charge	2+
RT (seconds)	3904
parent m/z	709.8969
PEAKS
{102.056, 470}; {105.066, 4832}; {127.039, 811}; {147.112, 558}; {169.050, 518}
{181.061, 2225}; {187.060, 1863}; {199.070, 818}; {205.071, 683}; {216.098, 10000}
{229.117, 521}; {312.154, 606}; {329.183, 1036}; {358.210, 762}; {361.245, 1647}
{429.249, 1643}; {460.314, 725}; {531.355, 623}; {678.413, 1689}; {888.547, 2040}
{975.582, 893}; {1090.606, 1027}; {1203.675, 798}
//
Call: SQLDSPLFAVTLK (99%)
PTMs: none | Chemical formula: C65H107N15O20 | Calculated monoisotopic mass: 1417.7817 Da | Precursor mass error: -1.7 ppm | Explained intensity: 69% | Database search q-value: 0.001 | Protein match: Aspergillopepsin-1 (pepA, P41748) | Order not shown by the fragments: S1-Q2, P6-L7, T11-L12
Assignments:
- y1, 147.11
- b2-NH3, 199.07
- b2, 216.10
- internal-LD, 229.12
- b3-NH3, 312.15
- b3, 329.18
- internal-PLF, 358.21
- y3, 361.25
- internal-PLFA, 429.25
- y4, 460.31
- y5, 531.36
- y6, 678.41
- y8, 888.55
- y9, 975.58
- y10, 1090.61
- y11, 1203.68

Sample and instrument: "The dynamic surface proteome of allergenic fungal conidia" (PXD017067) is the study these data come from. The peptides result from digestion with trypsin. For these measurements the instrument was Q Exactive.